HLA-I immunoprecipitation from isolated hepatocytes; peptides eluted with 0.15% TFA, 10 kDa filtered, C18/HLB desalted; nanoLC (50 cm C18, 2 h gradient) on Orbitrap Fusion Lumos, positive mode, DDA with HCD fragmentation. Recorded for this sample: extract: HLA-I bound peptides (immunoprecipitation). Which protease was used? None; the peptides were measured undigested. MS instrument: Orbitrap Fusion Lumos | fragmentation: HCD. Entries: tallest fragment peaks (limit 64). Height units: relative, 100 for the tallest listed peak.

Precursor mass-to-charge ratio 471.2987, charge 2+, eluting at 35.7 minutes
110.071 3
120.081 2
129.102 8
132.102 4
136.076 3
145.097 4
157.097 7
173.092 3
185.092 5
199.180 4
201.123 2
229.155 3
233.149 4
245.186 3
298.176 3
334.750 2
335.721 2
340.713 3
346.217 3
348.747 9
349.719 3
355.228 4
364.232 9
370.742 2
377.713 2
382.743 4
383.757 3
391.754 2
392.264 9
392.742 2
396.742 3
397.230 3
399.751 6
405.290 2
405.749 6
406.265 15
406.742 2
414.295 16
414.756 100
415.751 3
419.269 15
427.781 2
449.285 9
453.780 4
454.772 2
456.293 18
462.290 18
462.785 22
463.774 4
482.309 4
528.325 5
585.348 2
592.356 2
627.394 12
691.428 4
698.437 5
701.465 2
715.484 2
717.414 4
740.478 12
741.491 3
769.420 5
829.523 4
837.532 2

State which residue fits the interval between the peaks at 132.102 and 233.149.
Gap 101.047: threonine (T), residue mass 101.048.

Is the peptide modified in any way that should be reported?
Negative.

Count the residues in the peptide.
Length: 8 residues.

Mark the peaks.
132.10 → y1
157.10 → a2
185.09 → b2
233.15 → y2
298.18 → b3
355.23 → b6²⁺
370.74 → y6-NH3²⁺
396.74 → b7-H2O²⁺
405.75 → b7²⁺
419.27 → y7-NH3²⁺
427.78 → y7²⁺
462.29 → precursor-H2O²⁺
462.79 → precursor-NH3²⁺
528.33 → y4-NH3
627.39 → y5-NH3
740.48 → y6-NH3
837.53 → y7-NH3

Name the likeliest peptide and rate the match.
1. SPLVRRTL - 0.98

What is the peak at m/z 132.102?
At m/z 132.102: y1, corresponding to the last residue (L), charge 1+.

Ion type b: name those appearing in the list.
b2, b3, b6 and b7.

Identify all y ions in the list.
y1, y2 and y7.